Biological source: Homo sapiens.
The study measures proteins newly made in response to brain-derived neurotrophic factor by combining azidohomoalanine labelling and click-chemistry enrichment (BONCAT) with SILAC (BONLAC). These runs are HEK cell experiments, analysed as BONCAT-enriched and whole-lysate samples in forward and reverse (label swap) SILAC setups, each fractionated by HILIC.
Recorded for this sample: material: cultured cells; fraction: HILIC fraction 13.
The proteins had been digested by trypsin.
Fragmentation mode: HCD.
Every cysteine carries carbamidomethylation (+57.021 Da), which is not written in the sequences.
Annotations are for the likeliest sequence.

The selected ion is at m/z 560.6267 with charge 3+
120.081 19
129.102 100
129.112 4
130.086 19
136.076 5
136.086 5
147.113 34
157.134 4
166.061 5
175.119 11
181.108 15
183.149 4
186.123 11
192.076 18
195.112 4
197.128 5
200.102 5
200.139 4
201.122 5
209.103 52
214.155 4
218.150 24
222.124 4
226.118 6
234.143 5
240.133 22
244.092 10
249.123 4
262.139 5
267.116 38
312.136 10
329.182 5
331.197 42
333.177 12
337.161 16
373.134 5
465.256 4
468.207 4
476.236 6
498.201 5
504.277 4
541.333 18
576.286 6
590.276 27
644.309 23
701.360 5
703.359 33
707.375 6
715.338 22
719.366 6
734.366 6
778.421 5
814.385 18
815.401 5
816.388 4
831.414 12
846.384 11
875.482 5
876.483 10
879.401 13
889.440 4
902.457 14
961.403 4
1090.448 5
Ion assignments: 129.102 y1-H2O, 209.103 b2, 147.113 y1, 703.359 y6, 590.276 y5, 218.150 y2, 130.086 y1-NH3, 814.385 y7-NH3, 337.161 b3, 181.108 a2, 902.457 y8, 831.414 y7, 707.375 b6, 576.286 b5-H2O, 476.236 y4, 778.421 b7, 373.134 internal-NEE, 329.182 y3-H2O, 201.122 y2-NH3, 200.139 y2-H2O, 465.256 b4
Potential peptides:
#1 AHQKELAAQLNEEAK: 0.99
Precursor error: -3.3 ppm; Intensity explained: 50%; Species: Homo sapiens